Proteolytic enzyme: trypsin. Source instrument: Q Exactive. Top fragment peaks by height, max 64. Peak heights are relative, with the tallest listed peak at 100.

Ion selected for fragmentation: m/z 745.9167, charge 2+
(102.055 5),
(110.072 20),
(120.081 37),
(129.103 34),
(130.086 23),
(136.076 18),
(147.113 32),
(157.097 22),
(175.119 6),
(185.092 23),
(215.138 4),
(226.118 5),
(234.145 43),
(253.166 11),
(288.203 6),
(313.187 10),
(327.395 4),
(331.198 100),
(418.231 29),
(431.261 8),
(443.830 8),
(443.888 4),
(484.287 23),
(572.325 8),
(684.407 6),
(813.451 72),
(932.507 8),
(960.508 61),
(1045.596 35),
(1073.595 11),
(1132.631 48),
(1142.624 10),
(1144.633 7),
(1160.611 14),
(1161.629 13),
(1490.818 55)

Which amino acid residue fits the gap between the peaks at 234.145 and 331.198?
The gap amounts to 97.053; the matching residue is proline (P) at residue mass 97.053.

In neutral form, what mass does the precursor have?
1489.819 Da, from (m/z − 1.00728) × 2.

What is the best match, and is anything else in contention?
IRVDSIEFLSPSK
Probability: 99%
Next best: -

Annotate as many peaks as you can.
imm(E) 102.055
imm(F) 120.081
y1-H2O 129.103
y1-NH3 130.086
y1 147.113
internal SP-CO 157.097
internal SP 185.092
y2 234.145
b2-NH3 253.166
y3-H2O 313.187
y3 331.198
y4 418.231
b4 484.287
b6 684.407
b7 813.451
b8 960.508
b9 1073.595
a10 1132.631
b10-H2O 1142.624
b10 1160.611
p 1490.818

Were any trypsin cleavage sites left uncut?
The count is 1, after R2.

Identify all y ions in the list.
y1, y2, y3 and y4.